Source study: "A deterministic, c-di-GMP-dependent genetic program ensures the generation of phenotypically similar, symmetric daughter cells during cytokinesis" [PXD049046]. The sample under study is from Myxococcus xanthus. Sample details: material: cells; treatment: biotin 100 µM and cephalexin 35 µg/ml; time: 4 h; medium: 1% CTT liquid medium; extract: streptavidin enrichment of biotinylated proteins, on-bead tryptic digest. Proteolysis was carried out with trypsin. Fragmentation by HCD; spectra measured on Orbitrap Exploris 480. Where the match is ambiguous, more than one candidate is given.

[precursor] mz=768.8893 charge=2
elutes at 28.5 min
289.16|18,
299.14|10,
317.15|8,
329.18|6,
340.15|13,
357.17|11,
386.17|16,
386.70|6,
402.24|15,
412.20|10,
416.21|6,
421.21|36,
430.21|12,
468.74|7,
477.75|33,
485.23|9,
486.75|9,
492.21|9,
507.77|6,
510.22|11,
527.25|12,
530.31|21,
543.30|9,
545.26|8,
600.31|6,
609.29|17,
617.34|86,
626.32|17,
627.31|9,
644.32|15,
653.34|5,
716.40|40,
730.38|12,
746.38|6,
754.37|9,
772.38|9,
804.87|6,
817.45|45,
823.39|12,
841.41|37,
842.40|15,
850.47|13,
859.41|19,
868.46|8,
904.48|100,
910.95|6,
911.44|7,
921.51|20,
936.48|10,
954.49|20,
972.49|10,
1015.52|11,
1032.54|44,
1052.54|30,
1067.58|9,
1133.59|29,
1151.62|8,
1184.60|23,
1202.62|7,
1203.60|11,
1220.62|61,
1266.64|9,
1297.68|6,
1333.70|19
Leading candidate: AAQDVMAFETALAAK - 90%
Mods: none; Backbone bonds with an ion: 5 of 14; Order taken from the database: A1-Q3, F8-K15
Peaks accounted for: 386.17 = b4+, 485.23 = b5+, 850.47 = y8+, 904.48 = y9-NH3+, 921.51 = y9+, 1052.54 = y10+, 1133.59 = y11-H2O+, 1151.62 = y11+, 1266.64 = y12+
Looks chimeric with: QVESTVQSLLSTQSTVSQLNR/3 at m/z 769.07, with 289.16 = y2+, 357.17 = b3+, 402.24 = y3+, 530.31 = y4+, 545.26 = b5+, 617.34 = y5+, 644.32 = b6+, 716.40 = y6+, 772.38 = b7+, 817.45 = y7+, 859.41 = b8+, 972.49 = b9+, 1032.54 = y9+, 1220.62 = y11+, 1333.70 = y12+